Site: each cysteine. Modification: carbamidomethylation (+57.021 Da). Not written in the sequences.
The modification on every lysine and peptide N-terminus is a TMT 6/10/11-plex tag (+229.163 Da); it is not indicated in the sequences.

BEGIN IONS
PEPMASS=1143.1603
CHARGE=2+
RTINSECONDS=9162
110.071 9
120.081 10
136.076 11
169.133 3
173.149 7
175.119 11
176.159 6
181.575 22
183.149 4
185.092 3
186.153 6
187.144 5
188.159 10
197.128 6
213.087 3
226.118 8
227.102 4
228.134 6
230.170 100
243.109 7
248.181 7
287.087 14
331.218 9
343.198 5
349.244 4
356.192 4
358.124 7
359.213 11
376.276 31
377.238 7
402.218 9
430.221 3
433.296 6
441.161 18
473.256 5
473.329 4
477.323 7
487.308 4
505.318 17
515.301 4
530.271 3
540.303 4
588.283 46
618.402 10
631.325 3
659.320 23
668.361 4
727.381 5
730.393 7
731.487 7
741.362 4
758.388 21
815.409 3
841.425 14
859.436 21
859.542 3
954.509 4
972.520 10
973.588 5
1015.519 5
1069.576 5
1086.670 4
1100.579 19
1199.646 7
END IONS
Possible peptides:
- ENDAVTIQVLNQLIQ(deam)K | very high, 99%
Mods: deamidation on Q15
Calculated mass: 2284.3044 Da
Error: +0.7 ppm
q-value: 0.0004
Protein match: Vacuolar protein sorting-associated protein 35 (Vps35, Q9EQH3)
Species: Mus musculus
Neutral mass: 2284.306 Da
Stretches of unproven order: none
Peak assignments: y1 at 376.28 | y2 at 505.32 | y3 at 618.40 | y4 at 731.49 | y5 at 859.54 | y6 at 973.59 | y7 at 1086.67 | b1 at 359.21 | b2 at 473.26 | b3 at 588.28 | b4 at 659.32 | b5 at 758.39 | b6 at 859.44 | b7 at 972.52 | b8 at 1100.58 | b9 at 1199.65 | y2-18 at 487.31 | b5-17 at 741.36 | b6-18 at 841.43 | b7-18 at 954.51 | a1 at 331.22 | a4 at 631.33 | a5 at 730.39 | int QV at 228.13 | int NQ at 243.11 | int TIQ at 343.20 | int LNQ at 356.19 | intact tag at 230.17

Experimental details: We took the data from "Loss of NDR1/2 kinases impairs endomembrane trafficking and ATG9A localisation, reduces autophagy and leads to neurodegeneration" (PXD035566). The origin of the sample is Mus musculus. Recorded for this sample: strain: C57BL/6J background; material: hippocampus; time: postnatal day 20; extract: total proteome (phospho-enrichment flow-through), high-pH reversed-phase fraction; tmt mix: 5 control and 5 Ndr1/2 double knockout hippocampi; fraction: high-pH fraction 4. The peptides come from proteins digested with trypsin. Recorded with HCD fragmentation (instrument: Orbitrap Eclipse).